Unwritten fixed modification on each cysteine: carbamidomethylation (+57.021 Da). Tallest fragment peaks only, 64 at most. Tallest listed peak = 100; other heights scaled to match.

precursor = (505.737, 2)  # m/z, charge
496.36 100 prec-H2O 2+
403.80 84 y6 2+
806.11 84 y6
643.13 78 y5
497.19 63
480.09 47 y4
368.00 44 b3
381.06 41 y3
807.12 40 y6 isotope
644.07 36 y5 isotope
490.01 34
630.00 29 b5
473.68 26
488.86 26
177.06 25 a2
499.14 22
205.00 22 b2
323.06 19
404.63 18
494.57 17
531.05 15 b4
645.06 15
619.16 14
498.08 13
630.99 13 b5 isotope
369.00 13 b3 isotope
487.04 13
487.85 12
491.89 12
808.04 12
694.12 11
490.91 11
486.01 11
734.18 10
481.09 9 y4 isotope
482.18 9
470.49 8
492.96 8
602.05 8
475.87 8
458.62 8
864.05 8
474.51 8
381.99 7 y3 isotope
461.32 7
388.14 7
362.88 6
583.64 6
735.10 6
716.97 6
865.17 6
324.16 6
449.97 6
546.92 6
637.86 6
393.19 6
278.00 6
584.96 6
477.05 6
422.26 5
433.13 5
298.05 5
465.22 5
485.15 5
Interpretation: GFYYVSM(+15.99)K, probability 99%
Modified residues: oxidation on M7
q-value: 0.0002
Measured neutral mass: 1009.459 Da
Residues whose order the peaks leave open: G1-F2, S6-K8

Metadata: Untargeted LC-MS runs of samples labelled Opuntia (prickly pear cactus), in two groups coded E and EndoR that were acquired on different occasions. Digested with trypsin. Ion dissociation was performed by CID. Low-resolution MS/MS; allow 0.5 m/z on fragment masses.